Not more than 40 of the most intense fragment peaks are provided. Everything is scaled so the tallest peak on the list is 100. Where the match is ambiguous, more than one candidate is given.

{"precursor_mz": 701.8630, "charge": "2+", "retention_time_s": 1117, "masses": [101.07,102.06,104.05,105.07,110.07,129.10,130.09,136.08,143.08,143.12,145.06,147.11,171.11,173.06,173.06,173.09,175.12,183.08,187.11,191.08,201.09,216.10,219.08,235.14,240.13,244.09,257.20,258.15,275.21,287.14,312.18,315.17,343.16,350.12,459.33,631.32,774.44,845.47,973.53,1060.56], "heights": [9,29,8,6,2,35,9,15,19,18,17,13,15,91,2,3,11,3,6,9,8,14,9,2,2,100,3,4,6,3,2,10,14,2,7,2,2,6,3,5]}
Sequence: [Carbamyl]-EAVSQAEADALKK (0.90)
PTMs: carbamylation on the N-terminus | Chemical formula: C58H99N17O23 | Calculated monoisotopic mass: 1401.7100 Da | Error: +1.1 ppm | Explained intensity: 83% | Source protein: Large ribosomal subunit protein bL12 (rplL, A0A191W0Z4) | Observed mass: 1401.711 Da
Ion assignments: y1+ at 147.11 | y2+ at 275.21 | y4+ at 459.33 | y7+ at 774.44 | y8+ at 845.47 | y9+ at 973.53 | y10+ at 1060.56 | b1+ at 173.06 | b2+ at 244.09 | b3+ at 343.16 | y1-H2O+ at 129.10 | y1-NH3+ at 130.09 | y2-H2O+ at 257.20 | a1+ at 145.06 | a2+ at 216.10 | a3+ at 315.17 | internal AV-CO at 143.12 | internal AV at 171.11 | internal AE-CO at 173.09 | internal AE-H2O at 183.08 | internal VS at 187.11 | internal AE at 201.09 | internal AVS-H2O at 240.13 | internal AVS at 258.15 | internal SQA at 287.14 | imm(Q) at 101.07 | imm(E) at 102.06

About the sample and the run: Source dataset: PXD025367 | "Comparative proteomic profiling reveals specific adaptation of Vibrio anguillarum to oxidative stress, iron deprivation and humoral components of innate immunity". Species: Vibrio anguillarum. The proteins underwent trypsin digestion. Setup: Q Exactive, HCD.